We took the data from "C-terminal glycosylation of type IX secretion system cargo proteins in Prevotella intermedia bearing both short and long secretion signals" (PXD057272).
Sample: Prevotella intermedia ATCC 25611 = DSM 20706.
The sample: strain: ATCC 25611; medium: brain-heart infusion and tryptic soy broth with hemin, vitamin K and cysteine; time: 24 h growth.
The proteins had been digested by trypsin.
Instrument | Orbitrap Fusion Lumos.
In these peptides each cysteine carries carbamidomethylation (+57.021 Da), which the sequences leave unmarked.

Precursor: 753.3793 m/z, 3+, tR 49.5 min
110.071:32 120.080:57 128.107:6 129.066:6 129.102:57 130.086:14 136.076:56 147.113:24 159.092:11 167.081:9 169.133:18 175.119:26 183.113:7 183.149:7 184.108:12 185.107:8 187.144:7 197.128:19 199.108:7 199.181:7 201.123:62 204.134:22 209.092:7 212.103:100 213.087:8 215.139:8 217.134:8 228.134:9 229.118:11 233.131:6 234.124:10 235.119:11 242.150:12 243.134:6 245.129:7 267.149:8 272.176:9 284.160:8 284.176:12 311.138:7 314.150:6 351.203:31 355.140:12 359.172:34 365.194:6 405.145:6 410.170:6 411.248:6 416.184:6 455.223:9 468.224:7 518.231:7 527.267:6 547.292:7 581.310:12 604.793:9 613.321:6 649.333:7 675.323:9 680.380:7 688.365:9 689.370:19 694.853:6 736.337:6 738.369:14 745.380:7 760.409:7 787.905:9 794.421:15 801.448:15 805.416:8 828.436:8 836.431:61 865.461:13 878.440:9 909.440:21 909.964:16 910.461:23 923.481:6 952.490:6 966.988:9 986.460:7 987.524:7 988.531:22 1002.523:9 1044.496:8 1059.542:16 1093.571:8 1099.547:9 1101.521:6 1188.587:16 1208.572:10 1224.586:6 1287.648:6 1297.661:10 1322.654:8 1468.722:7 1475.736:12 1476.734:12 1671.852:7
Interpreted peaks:
m/z 201.123: a2
m/z 836.431: y16(2+)
m/z 129.102: y1-18
m/z 120.080: immonium F
m/z 359.172: internal-PNF
m/z 110.071: immonium H
m/z 351.203: y3
m/z 147.113: y1
m/z 910.461: y17(2+) M+1
m/z 204.134: y2
m/z 909.964: y17(2+)
m/z 1059.542: y10
m/z 1188.587: y11
m/z 794.421: y7
m/z 738.369: y14(2+)
m/z 130.086: y1-17
m/z 865.461: y8
m/z 1476.734: y14 M+1
m/z 1475.736: y14
m/z 229.118: b2
m/z 787.905: y15(2+)
m/z 966.988: y18(2+)
m/z 1002.523: y9
m/z 284.160: internal-PVS
m/z 1671.852: y16
m/z 1287.648: y12
m/z 694.853: y13(2+)
m/z 613.321: internal-PVSTVE
Shortlist: {"DIPNFPVSTVEGHAGCLIFGK": "99%"}
Mods: only the fixed ones
Elemental formula: C102H156N26O30S
Theoretical neutral mass: 2257.1201 Da
Precursor mass error: -1.8 ppm
Matched intensity: 43%
Bonds covered: 16 of 20